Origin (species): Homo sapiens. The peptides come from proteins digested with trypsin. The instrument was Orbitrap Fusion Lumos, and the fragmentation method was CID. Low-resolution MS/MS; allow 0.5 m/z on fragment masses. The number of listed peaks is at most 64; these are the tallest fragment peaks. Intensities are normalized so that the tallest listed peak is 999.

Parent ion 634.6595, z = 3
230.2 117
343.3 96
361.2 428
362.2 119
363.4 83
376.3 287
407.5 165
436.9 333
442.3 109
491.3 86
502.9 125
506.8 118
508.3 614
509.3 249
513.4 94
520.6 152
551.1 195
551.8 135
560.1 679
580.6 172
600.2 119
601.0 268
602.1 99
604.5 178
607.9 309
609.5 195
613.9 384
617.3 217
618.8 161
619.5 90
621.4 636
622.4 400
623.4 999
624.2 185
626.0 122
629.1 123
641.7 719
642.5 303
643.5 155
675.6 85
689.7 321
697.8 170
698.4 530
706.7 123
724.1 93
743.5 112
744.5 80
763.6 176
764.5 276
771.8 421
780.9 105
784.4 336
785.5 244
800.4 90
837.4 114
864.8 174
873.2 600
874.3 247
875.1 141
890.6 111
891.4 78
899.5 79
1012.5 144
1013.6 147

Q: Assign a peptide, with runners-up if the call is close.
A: (+229.16)-IVAETM(+15.99)NNYLFGER - 0.99

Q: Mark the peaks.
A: 641.7 b9^2, 560.1 b8^2, 621.4 y5, 508.3 y4, 361.2 y3, 784.4 y6, 642.5 b4, 509.3 y4 isotope, 580.6 y9^2, 697.8 b10^2, 643.5 b4 isotope, 1012.5 y8, 502.9 b7^2, 362.2 y3 isotope, 506.8 y8^2, 743.5 b5, 890.6 b6, 442.3 b2, 780.9 y13^2, 343.3 b1, 513.4 b3, 891.4 b6 isotope